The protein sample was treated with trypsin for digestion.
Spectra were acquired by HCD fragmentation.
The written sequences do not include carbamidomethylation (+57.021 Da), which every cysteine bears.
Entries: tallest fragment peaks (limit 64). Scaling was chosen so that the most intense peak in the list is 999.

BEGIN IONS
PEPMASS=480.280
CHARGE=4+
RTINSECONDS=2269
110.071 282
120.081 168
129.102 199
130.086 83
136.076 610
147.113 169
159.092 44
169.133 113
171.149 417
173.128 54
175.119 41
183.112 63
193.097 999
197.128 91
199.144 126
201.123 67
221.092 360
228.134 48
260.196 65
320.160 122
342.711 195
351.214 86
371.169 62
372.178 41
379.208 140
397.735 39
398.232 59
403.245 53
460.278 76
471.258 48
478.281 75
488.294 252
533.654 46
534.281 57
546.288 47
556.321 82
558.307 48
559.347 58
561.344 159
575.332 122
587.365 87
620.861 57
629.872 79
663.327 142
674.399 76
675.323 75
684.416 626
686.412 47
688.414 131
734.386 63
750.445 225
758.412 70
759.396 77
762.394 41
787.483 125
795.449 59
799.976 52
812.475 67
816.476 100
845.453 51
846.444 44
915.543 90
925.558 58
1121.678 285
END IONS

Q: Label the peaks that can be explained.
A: 147.113 (y1 +K); 488.294 (y4 +GQR); 587.365 (y5 +V); 684.416 (y6 +P); 342.711 (y6²⁺); 812.475 (y7 +Q); 925.558 (y8 +I); 1121.678 (y10 +PV); 561.344 (y10²⁺); 629.872 (y11²⁺ +H); 686.412 (y12²⁺ +I); 750.445 (y14²⁺ +GA); 799.976 (y15²⁺ +V); 533.654 (y15³⁺); 221.092 (b2 +GY); 320.160 (b3 +V); 129.102 (y1-H2O); 130.086 (y1-NH3); 795.449 (y7-NH3); 193.097 (a2); 169.133 (internal-PV-CO); 171.149 (internal-VV-CO); 197.128 (internal-PV); 199.144 (internal-VV); 228.134 (internal-VGA); 379.208 (internal-GAIH); 110.071 (H immonium); 136.076 (Y immonium)

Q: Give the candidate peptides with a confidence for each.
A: GYVVGAIHPVIQPVGQRK
How sure: 0.99